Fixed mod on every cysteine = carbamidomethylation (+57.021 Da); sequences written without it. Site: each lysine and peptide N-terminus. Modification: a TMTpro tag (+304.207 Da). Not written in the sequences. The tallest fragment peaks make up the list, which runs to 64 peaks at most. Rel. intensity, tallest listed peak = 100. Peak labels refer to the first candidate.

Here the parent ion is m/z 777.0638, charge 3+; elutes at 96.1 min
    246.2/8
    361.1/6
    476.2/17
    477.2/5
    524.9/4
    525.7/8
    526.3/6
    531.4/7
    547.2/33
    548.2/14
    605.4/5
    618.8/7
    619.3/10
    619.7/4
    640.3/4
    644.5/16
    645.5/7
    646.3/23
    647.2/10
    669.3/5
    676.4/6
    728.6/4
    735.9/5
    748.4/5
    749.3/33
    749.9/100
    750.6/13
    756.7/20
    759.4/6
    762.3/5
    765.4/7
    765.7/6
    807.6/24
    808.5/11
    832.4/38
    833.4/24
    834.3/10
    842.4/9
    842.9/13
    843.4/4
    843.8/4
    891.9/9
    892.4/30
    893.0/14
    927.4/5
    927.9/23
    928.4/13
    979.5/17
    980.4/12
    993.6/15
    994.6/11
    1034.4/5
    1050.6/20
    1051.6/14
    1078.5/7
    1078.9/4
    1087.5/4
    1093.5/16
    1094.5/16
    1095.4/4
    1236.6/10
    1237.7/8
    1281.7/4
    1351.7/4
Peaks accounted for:
246.2 y2
361.1 y3
476.2 y4
477.2 y4 iso1
531.4 b2
547.2 y5
548.2 y5 iso1
640.3 y11^2
644.5 b3
645.5 b3 iso1
646.3 y6
647.2 y6 iso1
749.9 b10^2
807.6 b4
808.5 b4 iso1
832.4 y8
833.4 y8 iso1
842.4 b12^2
892.4 b13^2
927.9 b14^2
979.5 y9
980.4 y9 iso1
993.6 b6
994.6 b6 iso1
1050.6 b7
1051.6 b7 iso1
1093.5 y10
1236.6 b8
1237.7 b8 iso1
Suggested sequence: IILYGEGWNFGEVADDAR
Conf.: 99%
Close rivals: none close
Mods: only the fixed ones; Elemental formula: C100[13C]7H158N24[15N]2O32; Theoretical neutral mass: 2328.1711 Da; Mass error: -0.7 ppm; Matched intensity: 66%; Bonds covered: 13 of 17; Source protein: Neopullulanase / Maltodextrin glucosidase (KY5_2221c, A0A291Q692); Organism: Streptomyces formicae; Neutral mass: 2328.170 Da; Order not fixed by the main ion series: I1-I2, G5-E6, G11-E12, A17-R18

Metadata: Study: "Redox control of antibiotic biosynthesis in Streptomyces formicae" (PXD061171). The sample analysed here came from Streptomyces formicae. The study examines how the formicamycin biosynthetic gene cluster in Streptomyces formicae is regulated by its pathway-specific regulators, including the redox-sensitive MarR-family repressor ForJ. Whole-cell proteomics compared wild type with a forJ deletion mutant grown on solid medium, using TMT16plex multiplexing with high-pH reversed-phase fractionation. Sample details: material: whole-cell biomass; medium: SFM agar; time: 5 days growth. Enzyme: trypsin. Acquisition: CID on Orbitrap Eclipse. The fragment scans are low resolution (about ±0.5 m/z).